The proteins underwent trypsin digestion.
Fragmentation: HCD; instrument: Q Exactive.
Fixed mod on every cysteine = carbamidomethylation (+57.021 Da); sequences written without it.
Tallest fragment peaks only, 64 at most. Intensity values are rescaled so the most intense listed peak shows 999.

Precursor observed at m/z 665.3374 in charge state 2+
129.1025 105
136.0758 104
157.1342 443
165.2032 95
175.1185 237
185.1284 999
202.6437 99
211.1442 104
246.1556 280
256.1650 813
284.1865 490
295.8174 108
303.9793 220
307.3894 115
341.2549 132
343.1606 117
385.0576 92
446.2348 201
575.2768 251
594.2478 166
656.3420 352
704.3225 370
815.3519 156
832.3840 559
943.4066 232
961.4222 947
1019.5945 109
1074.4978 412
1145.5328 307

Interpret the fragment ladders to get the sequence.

The precursor is at m/z 665.3374, its charge is 2+, and its neutral mass is 1328.660 Da.

y series, C-terminal residue first, counted from water plus a proton (19.018):
y1 175.1185: +156.1007 = R
y2 246.1556: +71.0371 = A
y4 446.2348: +200.0792 = possibly A + E (order not shown)
y5 575.2768: +129.0420 = E
y6 704.3225: +129.0457 = E
y7 832.3840: +128.0615 = Q
y8 961.4222: +129.0382 = E
y9 1074.4978: +113.0756 = L/I
y10 1145.5328: +71.0350 = A
Gap from the last y ion to MH+: 184.13 = possibly A + L/I (order not shown)

b ions in order from the N-terminus, measured from a proton (1.007):
b2 185.1284: +184.1211 = possibly A + L/I (order not shown)
b3 256.1650: +71.0366 = A

The steps fix [184.1211]ALEQEE[200.0792]AR, where a mass stands for residues that they leave open. Leu and Ile weigh the same, so both are written L.

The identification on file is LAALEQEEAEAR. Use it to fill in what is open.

LA weighs 184.121, for the gap of 184.1211.
AE weighs 200.080, for the gap of 200.0792.
Calculated mass 1328.657 Da; observed 1328.660 Da.

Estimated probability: 99%
Fragment annotation: 157.1342 -> a2, 175.1185 -> y1, 185.1284 -> b2, 246.1556 -> y2, 256.1650 -> b3, 446.2348 -> y4, 575.2768 -> y5, 704.3225 -> y6, 815.3519 -> y7-NH3, 832.3840 -> y7, 943.4066 -> y8-H2O, 961.4222 -> y8, 1074.4978 -> y9, 1145.5328 -> y10